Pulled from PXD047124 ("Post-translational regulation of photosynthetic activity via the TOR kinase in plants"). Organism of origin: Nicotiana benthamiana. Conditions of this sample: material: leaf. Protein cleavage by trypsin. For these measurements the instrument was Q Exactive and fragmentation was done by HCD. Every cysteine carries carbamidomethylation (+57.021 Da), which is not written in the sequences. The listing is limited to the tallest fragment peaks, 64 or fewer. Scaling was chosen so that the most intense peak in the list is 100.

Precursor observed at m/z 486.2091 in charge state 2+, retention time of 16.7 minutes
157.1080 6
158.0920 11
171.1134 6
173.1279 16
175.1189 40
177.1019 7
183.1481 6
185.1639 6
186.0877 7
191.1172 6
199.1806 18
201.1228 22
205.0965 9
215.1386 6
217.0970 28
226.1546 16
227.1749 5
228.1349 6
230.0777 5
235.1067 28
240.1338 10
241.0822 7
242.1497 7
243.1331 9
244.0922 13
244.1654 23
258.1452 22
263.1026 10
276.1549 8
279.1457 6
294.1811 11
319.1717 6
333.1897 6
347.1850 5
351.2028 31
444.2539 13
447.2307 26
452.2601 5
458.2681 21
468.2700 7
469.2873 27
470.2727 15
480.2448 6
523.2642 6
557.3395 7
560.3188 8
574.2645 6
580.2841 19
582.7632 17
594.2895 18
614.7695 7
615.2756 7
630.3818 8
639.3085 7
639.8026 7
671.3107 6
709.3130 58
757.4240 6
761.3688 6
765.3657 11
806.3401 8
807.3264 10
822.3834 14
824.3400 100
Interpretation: FDDNEGFK
Confidence in the match: 99%
Theoretical neutral mass: 970.4032 Da; Error: +0.4 ppm; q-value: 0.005
Peak assignments: [(824.3400, "y(7)"), (709.3130, "y(6)"), (351.2028, "y(3)"), (235.1067, "a(2)"), (594.2895, "y(5)"), (294.1811, "y(2)"), (263.1026, "b(2)"), (333.1897, "y(3)-H2O"), (480.2448, "y(4)")]
Looks chimeric with: FGGQGGFSGR [z=2] - y(1) 175.1189, b(2) 205.0965, y(3) 319.1717, y(5) 523.2642, y(6) 580.2841, y(8) 765.3657, y(9) 822.3834